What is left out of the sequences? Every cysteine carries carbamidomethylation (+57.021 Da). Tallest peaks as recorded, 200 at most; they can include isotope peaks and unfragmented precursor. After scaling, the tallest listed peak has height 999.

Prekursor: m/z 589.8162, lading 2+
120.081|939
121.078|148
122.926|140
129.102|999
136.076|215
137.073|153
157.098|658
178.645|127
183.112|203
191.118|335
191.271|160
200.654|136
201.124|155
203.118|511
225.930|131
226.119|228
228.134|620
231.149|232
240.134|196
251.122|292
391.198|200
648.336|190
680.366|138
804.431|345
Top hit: GVAFGVEKPGAF (0.85)
Modifications: none
Calculated mass: 1177.6132 Da
Bond coverage: 5 of 11
From protein: Outer envelope pore protein 24, chloroplastic (LOC112286975, A9SX44)
Protein positions: 49-60
Taxon: Physcomitrium patens
Neutral mass: 1177.618 Da
Specificity: one end was not made by the enzyme
Interpreted peaks:
imm F: 120.081
a2+: 129.102
b2+: 157.098
int PGA: 226.119
b3+: 228.134
y4+: 391.198
y6+: 648.336
y8+: 804.431

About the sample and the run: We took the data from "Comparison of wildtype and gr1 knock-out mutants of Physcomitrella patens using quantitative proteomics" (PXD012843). The sample was sourced from Physcomitrium patens. Sample details: material: protonema; treatment: high light; time: 1 h; mixed genotypes: wild type background (plastid roGFP2 sensor line) and gr1 knockout. The digesting enzyme was trypsin. Spectra were recorded on Q Exactive using HCD fragmentation.